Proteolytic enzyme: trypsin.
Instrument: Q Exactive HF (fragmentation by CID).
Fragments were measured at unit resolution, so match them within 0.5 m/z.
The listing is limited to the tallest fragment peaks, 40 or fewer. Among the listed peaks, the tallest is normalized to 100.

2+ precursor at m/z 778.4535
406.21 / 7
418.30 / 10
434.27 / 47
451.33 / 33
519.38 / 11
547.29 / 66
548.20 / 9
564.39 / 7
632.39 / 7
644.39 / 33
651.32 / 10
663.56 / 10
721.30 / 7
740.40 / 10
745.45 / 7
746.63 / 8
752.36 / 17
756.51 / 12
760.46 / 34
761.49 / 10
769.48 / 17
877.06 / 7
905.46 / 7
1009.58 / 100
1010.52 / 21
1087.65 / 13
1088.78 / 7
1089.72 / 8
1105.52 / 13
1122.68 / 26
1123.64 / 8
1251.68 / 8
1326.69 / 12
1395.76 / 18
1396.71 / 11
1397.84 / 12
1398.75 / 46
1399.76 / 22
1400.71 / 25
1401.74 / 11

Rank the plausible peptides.
[TMTpro]-ELPC[Carbamidomethyl]TSLK[TMTpro]
ID confidence: 99%
Other possibilities: none

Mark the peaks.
{"406.21": "a1", "434.27": "b1", "451.33": "y1", "519.38": "a2", "547.29": "b2", "548.20": "b2+i", "564.39": "y2", "644.39": "b3", "651.32": "y3", "752.36": "y4", "769.48": "precursor-H2O(2+)", "905.46": "b5", "1009.58": "y6", "1010.52": "y6+i", "1087.65": "b7-H2O", "1088.78": "b7-H2O+i", "1105.52": "b7", "1122.68": "y7", "1123.64": "y7+i"}

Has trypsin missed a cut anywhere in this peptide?
None.

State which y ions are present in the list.
y1, y2, y3, y4, y6 and y7.